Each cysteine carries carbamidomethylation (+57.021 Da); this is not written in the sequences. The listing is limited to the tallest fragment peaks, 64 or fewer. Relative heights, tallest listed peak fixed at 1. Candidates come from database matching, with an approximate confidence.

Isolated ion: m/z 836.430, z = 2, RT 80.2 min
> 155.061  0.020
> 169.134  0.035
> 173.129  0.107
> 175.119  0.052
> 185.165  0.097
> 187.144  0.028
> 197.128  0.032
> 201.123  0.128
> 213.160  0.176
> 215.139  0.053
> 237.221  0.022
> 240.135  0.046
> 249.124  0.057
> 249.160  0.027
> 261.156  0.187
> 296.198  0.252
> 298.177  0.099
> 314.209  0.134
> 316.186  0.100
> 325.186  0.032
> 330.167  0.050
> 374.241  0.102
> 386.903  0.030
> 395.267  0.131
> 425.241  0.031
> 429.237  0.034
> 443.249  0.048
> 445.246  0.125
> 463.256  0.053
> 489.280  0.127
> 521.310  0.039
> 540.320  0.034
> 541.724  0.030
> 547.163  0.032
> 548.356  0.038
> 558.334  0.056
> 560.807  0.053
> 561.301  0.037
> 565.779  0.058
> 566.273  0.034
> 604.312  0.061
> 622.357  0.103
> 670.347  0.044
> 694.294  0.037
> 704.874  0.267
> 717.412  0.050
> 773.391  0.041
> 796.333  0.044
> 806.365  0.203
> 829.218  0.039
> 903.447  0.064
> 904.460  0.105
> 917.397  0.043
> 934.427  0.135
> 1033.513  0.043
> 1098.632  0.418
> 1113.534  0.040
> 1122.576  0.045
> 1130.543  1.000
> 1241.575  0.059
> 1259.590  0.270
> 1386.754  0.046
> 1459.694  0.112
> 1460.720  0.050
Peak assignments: y(1)+ +R (175.119) | y(4)+ +TNV (489.280) | y(5)+ +D (604.312) | y(7)+ +SD (806.365) | y(8)+ +Q (934.427) | y(10)+ +PV (1130.543) | y(10)++ (565.779) | y(11)+ +E (1259.590) | y(13)+ +TV (1459.694) | b(2)+ +VL (213.160) | b(3)+ +T (314.209) | y(8)-NH3+ (917.397) | y(10)-NH3+ (1113.534) | y(11)-H2O+ (1241.575) | b(3)-H2O+ (296.198) | b(4)-H2O+ (395.267) | a(2)+ (185.165) | internal PV-CO (169.134) | internal TV-CO (173.129) | internal LT-CO (187.144) | internal PV (197.128) | internal TV (201.123) | internal LT (215.139) | internal PVQ (325.186) | internal TVE (330.167) | internal VEPV (425.241) | internal LTVE (443.249)
Leading candidate: VLTVEPVQSDDTNVR 99%
Formula: C70H118N20O27
Share of listed intensity explained: 57%
Backbone bonds with an ion: 9 of 14
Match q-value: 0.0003
Neutral mass: 1670.845 Da
Order not fixed by the main ion series: V1-L2, P6-V7, S9-D10, T12-V14

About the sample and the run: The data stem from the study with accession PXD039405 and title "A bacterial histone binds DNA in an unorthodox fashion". Sample details: organism: Bdellovibrio bacteriovorus; material: cells; extract: whole cell extract; method: Q Exactive, HCD, 120 min gradient. Digestion: trypsin. Ions fragmented via HCD.